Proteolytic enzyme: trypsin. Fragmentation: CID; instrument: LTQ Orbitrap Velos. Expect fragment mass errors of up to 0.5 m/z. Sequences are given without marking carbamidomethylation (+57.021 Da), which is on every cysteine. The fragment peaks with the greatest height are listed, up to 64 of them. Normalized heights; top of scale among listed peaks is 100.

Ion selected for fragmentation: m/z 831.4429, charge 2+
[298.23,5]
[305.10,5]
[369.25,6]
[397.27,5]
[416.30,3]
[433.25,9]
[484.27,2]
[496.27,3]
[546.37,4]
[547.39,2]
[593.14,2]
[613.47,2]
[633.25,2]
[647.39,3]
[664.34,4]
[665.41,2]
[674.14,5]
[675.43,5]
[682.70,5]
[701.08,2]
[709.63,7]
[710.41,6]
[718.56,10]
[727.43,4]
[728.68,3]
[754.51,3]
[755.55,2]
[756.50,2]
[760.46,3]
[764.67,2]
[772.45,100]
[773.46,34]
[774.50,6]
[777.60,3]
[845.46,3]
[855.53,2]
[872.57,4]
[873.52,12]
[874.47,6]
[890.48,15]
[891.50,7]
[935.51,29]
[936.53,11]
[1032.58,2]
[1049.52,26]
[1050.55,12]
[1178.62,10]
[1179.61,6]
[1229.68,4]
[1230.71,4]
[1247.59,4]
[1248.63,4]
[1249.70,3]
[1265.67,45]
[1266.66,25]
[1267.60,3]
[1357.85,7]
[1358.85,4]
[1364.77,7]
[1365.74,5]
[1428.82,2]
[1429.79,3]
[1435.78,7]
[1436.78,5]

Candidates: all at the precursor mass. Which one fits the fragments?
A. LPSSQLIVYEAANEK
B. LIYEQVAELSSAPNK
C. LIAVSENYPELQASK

Answer C: LIAVSENYPELQASK.

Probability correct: 0.99
Annotation: {"y3+": 305.10, "y4+": 433.25, "y5+": 546.37, "y6+": 675.43, "y7+": 772.45, "y8+": 935.51, "y9+": 1049.52, "y10+": 1178.62, "y11+": 1265.67, "y12+": 1364.77, "y13+": 1435.78, "y13++": 718.56, "b3+": 298.23, "b4+": 397.27, "b5+": 484.27, "b6+": 613.47, "b7+": 727.43, "b8+": 890.48, "b11+": 1229.68, "b12+": 1357.85, "b13+": 1428.82, "y4-NH3+": 416.30, "y7-H2O+": 754.51, "y9-NH3+": 1032.58, "y11-H2O+": 1247.59, "y11-NH3+": 1248.63, "b8-H2O+": 872.57, "b8-NH3+": 873.52, "a4+": 369.25, "y7+ 13C": 773.46, "b8-NH3+ 13C": 874.47, "b8+ 13C": 891.50, "y8+ 13C": 936.53, "y9+ 13C": 1050.55, "y10+ 13C": 1179.61, "b11+ 13C": 1230.71, "y11-NH3+ 13C": 1249.70, "y11+ 13C": 1266.66, "b12+ 13C": 1358.85, "y12+ 13C": 1365.74, "y13+ 13C": 1436.78}